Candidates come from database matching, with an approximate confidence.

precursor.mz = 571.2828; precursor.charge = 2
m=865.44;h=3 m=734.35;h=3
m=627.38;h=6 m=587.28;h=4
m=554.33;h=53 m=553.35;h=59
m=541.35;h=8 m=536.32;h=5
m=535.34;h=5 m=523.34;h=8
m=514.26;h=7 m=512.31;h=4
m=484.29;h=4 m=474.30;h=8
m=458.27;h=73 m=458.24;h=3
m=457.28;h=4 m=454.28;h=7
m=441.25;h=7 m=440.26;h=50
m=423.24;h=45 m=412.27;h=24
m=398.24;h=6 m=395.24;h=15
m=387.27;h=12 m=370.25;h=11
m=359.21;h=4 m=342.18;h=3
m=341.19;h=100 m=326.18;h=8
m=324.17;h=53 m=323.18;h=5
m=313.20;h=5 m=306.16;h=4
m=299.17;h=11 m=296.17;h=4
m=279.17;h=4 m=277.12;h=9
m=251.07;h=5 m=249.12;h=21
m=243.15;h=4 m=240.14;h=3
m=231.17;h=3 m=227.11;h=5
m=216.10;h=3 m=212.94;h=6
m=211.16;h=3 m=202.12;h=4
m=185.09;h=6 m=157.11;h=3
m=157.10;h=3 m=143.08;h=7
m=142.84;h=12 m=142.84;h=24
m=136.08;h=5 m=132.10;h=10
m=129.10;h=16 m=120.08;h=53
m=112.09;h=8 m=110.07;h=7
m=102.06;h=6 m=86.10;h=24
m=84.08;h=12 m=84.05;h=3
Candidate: FESQNKEFL [0.85]
PTMs: none
Chemical formula: C52H76N12O17
Error: +5.2 ppm
Cleavages seen: 4 of 8
Protein: DNA excision repair protein ERCC-6-like (ERCC6L, Q2NKX8)
Taxon: Homo sapiens
Stretches of unproven order: F1-E2, S3-K6
Matched peaks:
84.05 immonium E-H2O
84.08 immonium K-NH3
86.10 immonium L/I
102.06 immonium E
120.08 immonium F
132.10 y1
249.12 a2
277.12 b2
279.17 y2
734.35 b6
865.44 y7

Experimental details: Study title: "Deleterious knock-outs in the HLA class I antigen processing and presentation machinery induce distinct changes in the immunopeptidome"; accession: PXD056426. Organism(s): Homo sapiens. Sample details: strain: HAP1; material: cultured cells; extract: HLA class I immunopeptides (W6/32 immunoprecipitation). A protease was not used on the sample before the peptides were measured. Acquisition details: instrument Q Exactive HF, fragmentation HCD.